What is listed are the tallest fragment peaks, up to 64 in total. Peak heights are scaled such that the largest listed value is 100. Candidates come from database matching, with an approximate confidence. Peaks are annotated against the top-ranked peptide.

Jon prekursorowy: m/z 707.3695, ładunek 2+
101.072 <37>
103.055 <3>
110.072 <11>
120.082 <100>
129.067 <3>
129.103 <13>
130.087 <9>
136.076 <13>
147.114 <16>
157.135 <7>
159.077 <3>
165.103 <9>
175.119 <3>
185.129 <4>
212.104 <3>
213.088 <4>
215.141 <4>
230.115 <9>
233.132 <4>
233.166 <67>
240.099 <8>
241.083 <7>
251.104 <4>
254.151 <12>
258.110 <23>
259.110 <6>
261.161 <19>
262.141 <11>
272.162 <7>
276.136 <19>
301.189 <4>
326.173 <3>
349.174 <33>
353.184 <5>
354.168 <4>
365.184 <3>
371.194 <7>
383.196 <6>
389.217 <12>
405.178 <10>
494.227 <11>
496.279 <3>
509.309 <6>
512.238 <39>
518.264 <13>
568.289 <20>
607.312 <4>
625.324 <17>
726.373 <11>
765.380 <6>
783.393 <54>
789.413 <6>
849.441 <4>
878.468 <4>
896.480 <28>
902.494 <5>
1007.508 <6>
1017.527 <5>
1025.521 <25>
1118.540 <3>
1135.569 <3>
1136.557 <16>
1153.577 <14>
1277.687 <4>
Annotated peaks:
y1: 147.114
y2: 262.141
y3: 349.174
y4: 512.238
y5: 625.324
y6: 726.373
y7: 783.393
y8: 896.480
y9: 1025.521
y10: 1153.577
b2: 261.161
b3: 389.217
b4: 518.264
b7: 789.413
y1-H2O: 129.103
y1-NH3: 130.087
y4-H2O: 494.227
y5-H2O: 607.312
y7-H2O: 765.380
y7-H2O++: 383.196
y8-H2O: 878.468
y9-H2O: 1007.508
y10-NH3: 1136.557
y10-H2O++: 568.289
b10-NH3: 1135.569
a2: 233.166
int GT: 159.077
int TL: 215.141
int QE-CO: 230.115
int QE-H2O: 240.099
int YS: 251.104
int IGT-H2O: 254.151
int QE: 258.110
int IGT: 272.162
int FQ: 276.136
int QEI-H2O: 353.184
int QEI: 371.194
int FQE: 405.178
imm(Q): 101.072
imm(F): 120.082
imm(Y): 136.076
Call: LFQEIGTLYSDK
Assignment confidence: 0.99
Other possibilities: none
Chemical formula: C65H100N14O21 | Error: +4.0 ppm | Intensity explained: 87% | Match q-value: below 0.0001 | Protein's organism: Candida albicans

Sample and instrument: The sample analysed here came from Candida albicans. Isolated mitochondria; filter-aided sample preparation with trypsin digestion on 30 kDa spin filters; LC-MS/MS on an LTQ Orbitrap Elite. Recorded for this sample: material: isolated mitochondria; extract: FASP trypsin digest. enzyme=trypsin. Instrument: LTQ Orbitrap Elite, HCD.